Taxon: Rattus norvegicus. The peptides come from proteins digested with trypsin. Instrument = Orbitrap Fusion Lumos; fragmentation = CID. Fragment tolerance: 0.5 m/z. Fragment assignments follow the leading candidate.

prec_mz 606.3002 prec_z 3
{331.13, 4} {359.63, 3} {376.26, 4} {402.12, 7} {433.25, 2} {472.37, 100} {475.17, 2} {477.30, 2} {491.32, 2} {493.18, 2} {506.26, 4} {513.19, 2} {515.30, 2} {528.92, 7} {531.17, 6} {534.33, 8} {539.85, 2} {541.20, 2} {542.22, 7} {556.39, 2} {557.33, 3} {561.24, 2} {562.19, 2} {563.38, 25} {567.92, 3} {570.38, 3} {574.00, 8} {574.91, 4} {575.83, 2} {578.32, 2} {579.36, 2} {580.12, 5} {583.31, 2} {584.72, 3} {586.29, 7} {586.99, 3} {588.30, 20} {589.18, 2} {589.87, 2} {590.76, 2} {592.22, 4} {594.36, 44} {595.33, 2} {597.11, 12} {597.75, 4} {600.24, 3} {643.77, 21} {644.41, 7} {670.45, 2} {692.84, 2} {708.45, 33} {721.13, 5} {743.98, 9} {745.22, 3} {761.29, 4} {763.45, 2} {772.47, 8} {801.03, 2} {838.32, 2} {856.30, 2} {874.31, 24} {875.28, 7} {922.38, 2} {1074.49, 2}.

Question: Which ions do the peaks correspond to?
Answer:
376.26  y1
472.37  y6 2+
586.29  y8 2+
708.45  y10 2+
743.98  y11 2+
772.47  y12 2+
801.03  y13 2+
534.33  y13 3+
563.38  y14 3+
331.13  b4
402.12  b5
531.17  b6
761.29  b8
874.31  b9
856.30  b9-H2O
541.20  b11-H2O 2+
875.28  b9 isotope

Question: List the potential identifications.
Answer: {"[+42.0106]-SSGGAEDDIPQGERK[+229.1629]": "confident, 99%"}

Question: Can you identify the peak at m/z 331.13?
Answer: The peak at m/z 331.13 is assigned to b4, which represents the first 4 residues (SSGG), charge 1+.